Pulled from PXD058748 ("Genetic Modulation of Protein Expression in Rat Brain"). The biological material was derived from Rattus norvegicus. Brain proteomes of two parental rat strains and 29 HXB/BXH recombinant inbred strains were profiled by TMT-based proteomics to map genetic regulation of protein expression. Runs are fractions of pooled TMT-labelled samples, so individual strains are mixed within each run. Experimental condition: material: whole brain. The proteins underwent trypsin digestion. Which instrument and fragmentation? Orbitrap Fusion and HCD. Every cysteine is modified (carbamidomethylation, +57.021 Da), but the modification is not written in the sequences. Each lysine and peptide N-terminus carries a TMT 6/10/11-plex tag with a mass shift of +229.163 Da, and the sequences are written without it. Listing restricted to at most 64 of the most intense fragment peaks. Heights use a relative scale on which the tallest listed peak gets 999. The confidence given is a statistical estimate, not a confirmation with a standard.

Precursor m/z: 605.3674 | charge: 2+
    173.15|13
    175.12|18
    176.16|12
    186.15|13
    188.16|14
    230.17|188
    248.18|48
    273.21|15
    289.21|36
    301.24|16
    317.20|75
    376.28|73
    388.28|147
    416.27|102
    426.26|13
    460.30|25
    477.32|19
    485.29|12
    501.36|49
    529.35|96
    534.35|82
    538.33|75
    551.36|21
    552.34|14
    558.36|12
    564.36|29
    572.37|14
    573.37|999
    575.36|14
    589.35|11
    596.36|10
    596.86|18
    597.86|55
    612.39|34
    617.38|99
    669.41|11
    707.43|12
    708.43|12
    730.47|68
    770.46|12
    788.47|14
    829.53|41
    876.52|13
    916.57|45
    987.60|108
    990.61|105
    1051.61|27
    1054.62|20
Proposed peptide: SVLM[Oxidation]GTK, 0.98
Monoisotopic mass: 1208.7204 Da; Precursor error: -0.2 ppm; Bond coverage: 6 of 6; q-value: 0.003; Observed mass: 1208.720 Da
Ion assignments:
    173.15|13 (n/a)
    175.12|18 (n/a)
    176.16|12 (n/a)
    186.15|13 (n/a)
    188.16|14 (n/a)
    230.17|188 (cleaved tag)
    248.18|48 (n/a)
    273.21|15 (n/a)
    289.21|36 (a1)
    301.24|16 (n/a)
    317.20|75 (b1)
    376.28|73 (y1)
    388.28|147 (a2)
    416.27|102 (b2)
    426.26|13 (n/a)
    460.30|25 (y2-NH3)
    477.32|19 (y2)
    485.29|12 (n/a)
    501.36|49 (a3)
    529.35|96 (b3)
    534.35|82 (y3)
    538.33|75 (n/a)
    551.36|21 (n/a)
    552.34|14 (n/a)
    558.36|12 (n/a)
    564.36|29 (n/a)
    572.37|14 (n/a)
    573.37|999 (precursor-CH4SO++)
    575.36|14 (n/a)
    589.35|11 (n/a)
    596.36|10 (precursor-H2O++)
    596.86|18 (n/a)
    597.86|55 (n/a)
    612.39|34 (b4-CH4SO)
    617.38|99 (y4-CH4SO)
    669.41|11 (b5-CH4SO)
    707.43|12 (n/a)
    708.43|12 (n/a)
    730.47|68 (y5-CH4SO)
    770.46|12 (b6-CH4SO)
    788.47|14 (n/a)
    829.53|41 (y6-CH4SO)
    876.52|13 (n/a)
    916.57|45 (n/a)
    987.60|108 (n/a)
    990.61|105 (n/a)
    1051.61|27 (n/a)
    1054.62|20 (n/a)